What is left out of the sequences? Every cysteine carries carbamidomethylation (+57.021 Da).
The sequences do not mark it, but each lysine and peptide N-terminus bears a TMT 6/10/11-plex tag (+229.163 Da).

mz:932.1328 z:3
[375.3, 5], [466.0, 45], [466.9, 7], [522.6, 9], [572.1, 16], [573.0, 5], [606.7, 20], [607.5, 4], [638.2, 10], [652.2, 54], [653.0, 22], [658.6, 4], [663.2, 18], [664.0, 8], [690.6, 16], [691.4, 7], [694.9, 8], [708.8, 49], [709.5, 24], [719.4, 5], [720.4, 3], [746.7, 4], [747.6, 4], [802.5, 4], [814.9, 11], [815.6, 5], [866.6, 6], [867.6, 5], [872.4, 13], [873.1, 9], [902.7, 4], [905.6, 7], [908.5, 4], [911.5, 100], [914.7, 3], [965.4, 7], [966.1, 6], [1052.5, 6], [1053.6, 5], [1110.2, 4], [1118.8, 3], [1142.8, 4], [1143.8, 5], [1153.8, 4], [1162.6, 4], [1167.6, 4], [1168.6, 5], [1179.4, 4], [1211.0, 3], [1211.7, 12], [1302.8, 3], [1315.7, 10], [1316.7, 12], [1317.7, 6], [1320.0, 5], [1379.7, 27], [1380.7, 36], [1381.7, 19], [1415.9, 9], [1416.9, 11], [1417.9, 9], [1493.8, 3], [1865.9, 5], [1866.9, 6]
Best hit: MKPDIVCIPDDADM[Oxidation]GTADSLR
P(correct): 0.99
Close rivals: none
Elemental formula: C111[13C]8H198N28[15N]2O40S3 | Calculated mass: 2793.3753 Da | Precursor error: +0.5 ppm | Share of listed intensity explained: 38% | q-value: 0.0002 | Precursor neutral mass: 2793.377 Da | Order not fixed by the main ion series: M1-P3, P9-D10, A12-M14, G15-D18, S19-R21
Labelled peaks: y_3 (375.3) | b_4^2 (466.0) | b_5^2 (522.6) | b_6^2 (572.1) | b_7^2 (652.2) | y_13^2 or a_2 (690.6) | b_8^2 (708.8) | y_7 (719.4) | y_7 isotope (720.4) | b_10^2 (814.9) | b_3 (815.6) | b_11^2 (872.4) | y_10 (1052.5) | b_6 (1142.8) | y_11 (1167.6) | b_7 (1302.8) | y_13 (1379.7) | b_8 (1415.9)

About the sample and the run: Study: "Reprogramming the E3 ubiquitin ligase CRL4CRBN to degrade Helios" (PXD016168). Sample from Homo sapiens. Conditions of this sample: run type: fraction series; strain: Jurkat; material: cells; health: T-cell acute lymphoblastic leukemia cell line; time: 4 hours; tmt channels: vehicle (DMSO) x3, ALV1 1 µM, ALV2 1 µM; fraction: 16. Digestion enzyme: trypsin. Fragmentation was carried out by CID, with Orbitrap Fusion Lumos as the instrument. Low-resolution MS/MS; allow 0.5 m/z on fragment masses.